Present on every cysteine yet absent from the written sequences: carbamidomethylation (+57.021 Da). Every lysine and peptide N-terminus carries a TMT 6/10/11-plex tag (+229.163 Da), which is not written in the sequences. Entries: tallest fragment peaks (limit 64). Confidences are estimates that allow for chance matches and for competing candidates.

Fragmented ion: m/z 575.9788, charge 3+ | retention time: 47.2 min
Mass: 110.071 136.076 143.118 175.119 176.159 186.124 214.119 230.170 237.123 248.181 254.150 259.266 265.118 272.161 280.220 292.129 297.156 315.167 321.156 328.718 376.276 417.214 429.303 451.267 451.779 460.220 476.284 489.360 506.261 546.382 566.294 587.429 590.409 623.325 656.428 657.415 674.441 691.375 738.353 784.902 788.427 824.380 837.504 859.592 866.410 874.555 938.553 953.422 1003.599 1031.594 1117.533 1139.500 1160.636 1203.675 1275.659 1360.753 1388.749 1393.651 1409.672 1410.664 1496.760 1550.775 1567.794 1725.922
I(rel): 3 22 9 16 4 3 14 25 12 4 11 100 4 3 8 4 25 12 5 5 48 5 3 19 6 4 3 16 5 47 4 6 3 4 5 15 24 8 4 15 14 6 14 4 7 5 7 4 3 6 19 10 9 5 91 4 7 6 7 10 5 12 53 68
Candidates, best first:
1. KWEEEDIYR | 99%
Theoretical neutral mass: 1724.9139 Da
Precursor mass error: +0.4 ppm
Backbone bonds with an ion: 8 of 8
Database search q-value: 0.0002
Source protein: Isoleucine--tRNA ligase (ileS, Q45477)
Protein positions: 30-38
Organism: Bacillus subtilis
Measured neutral mass: 1724.915 Da
Order taken from the database: none
Peak labels:
- 175.12: y1
- 451.27: y3
- 566.29: y4
- 824.38: y6
- 953.42: y7
- 1139.50: y8
- 587.43: b1
- 451.78: b3++
- 1031.59: b4
- 1160.64: b5
- 1275.66: b6
- 1388.75: b7
- 321.16: y2-NH3
- 874.56: a3
- 1003.60: a4
- 1360.75: a7
- 1725.92: p
- 136.08: imm Y
- 230.17: intact tag

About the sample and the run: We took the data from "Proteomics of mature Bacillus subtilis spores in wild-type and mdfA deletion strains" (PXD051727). Material from Bacillus subtilis PY79 was analysed. The protease used was trypsin. Note that the instrument was Orbitrap Fusion.